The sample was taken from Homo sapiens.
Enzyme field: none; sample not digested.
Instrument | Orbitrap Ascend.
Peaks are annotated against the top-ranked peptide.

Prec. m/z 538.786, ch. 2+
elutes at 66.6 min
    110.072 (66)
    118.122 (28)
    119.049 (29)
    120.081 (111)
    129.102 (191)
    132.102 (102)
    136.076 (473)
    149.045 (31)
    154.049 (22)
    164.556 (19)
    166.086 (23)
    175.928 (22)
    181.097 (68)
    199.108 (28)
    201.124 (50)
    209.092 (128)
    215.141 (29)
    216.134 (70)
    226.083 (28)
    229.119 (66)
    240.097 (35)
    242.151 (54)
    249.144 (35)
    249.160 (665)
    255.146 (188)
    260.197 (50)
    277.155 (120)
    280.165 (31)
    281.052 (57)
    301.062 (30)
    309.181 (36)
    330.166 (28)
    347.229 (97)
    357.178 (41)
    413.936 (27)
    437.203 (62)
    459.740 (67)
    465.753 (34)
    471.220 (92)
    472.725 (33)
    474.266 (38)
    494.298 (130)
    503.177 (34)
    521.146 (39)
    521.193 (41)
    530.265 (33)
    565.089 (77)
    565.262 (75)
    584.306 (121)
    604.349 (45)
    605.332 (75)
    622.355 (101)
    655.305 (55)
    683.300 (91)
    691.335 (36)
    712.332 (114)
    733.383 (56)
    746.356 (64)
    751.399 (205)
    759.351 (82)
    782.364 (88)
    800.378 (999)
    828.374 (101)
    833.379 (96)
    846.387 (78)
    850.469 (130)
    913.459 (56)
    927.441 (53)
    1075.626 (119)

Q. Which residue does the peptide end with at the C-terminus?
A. L/I, leucine or isoleucine.

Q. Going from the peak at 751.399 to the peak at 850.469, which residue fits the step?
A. Difference 99.070, in line with valine (V) (residue mass 99.068).

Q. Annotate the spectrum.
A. y1 +L (132.102), y2 +K (260.197), y3 +S (347.229), y4 +F (494.298), y5 +Q (622.355), y6 +E (751.399), y7 +V (850.469), y8(2+) +P (474.266), y5-H2O (604.349), y5-NH3 (605.332), y6-H2O (733.383), y8-NH3(2+) (465.753), b2-H2O (209.092), b4-H2O (437.203), b5-H2O (565.262), b6-H2O (712.332), a2 (199.108), int(VEQ) (357.178), imm. F (120.081)

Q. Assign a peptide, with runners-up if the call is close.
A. EPVEQFSKL
Probability: 0.99
Probably co-isolated: YLSELSEHV/2 at m/z 538.77, with y2 (255.146), b2 (277.155), y4 (471.220), y5 (584.306), y7 (800.378), y8 (913.459)